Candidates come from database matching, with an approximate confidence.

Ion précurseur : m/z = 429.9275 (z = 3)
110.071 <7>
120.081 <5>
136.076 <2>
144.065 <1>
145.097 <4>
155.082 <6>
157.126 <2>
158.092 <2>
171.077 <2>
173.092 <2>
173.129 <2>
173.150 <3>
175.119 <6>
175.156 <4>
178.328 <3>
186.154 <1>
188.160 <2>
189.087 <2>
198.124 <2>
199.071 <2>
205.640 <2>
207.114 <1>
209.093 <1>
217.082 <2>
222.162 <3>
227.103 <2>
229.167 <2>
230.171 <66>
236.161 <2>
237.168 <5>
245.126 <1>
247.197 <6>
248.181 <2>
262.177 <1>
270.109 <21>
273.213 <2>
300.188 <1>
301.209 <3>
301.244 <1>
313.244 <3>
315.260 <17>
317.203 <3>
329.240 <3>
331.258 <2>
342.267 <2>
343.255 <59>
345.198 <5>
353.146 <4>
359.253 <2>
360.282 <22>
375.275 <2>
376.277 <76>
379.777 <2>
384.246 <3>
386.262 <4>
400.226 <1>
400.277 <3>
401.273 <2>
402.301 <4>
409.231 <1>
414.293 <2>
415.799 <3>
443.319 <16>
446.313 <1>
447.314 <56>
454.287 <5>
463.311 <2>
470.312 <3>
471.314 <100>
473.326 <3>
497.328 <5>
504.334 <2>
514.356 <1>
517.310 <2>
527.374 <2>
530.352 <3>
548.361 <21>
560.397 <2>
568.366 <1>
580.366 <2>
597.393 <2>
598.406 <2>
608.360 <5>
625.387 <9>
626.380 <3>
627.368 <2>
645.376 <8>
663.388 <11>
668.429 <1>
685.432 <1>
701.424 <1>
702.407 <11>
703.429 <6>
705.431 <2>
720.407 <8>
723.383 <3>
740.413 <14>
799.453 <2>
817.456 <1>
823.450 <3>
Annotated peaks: 376.277 = y1 +K[TMT6plex]; 447.314 = y2 +A; 548.361 = y3 +T; 663.388 = y4 +D; 720.407 = y5 +G; 817.456 = y6 +P; 409.231 = y6²⁺; 343.255 = b1 +[TMT6plex]-L; 471.314 = b2 +Q; 568.366 = b3 +P; 625.387 = b4 +G; 740.413 = b5 +D; 359.253 = y1-NH3; 530.352 = y3-H2O; 645.376 = y4-H2O; 702.407 = y5-H2O; 799.453 = y6-H2O; 400.226 = y6-H2O²⁺; 454.287 = b2-NH3; 608.360 = b4-NH3; 723.383 = b5-NH3; 823.450 = b6-H2O; 315.260 = a1; 443.319 = a2; 597.393 = a4; 145.097 = int(TA-CO); 155.082 = int(PG); 173.092 = int(TA); 189.087 = int(DT-CO); 199.071 = int(DT-H2O); 217.082 = int(DT); 270.109 = int(PGD); 230.171 = cleaved tag
Top hit: [TMT6plex]-LQPGDTAK[TMT6plex] - 0.99
Modified residues: a TMT 6/10/11-plex tag on the N-terminus and a TMT 6/10/11-plex tag on K8; Share of listed intensity explained: 74%; Cleavages seen: 7 of 7; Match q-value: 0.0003; Protein match: Pre-mRNA-processing factor 6 (PRPF6, O94906); Position in protein: 352-359; Taxon: Homo sapiens; Precursor neutral mass: 1286.761 Da

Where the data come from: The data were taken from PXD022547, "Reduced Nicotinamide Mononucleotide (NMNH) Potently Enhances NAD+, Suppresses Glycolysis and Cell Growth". Material from Homo sapiens was analysed. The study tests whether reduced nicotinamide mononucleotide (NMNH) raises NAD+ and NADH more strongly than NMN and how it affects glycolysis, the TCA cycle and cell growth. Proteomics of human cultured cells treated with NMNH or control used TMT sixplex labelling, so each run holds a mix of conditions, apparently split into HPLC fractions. Sample conditions: material: cultured cells. Digestion of the proteins employed trypsin. Instrument used: Orbitrap Fusion Lumos. Fragmentation used: HCD.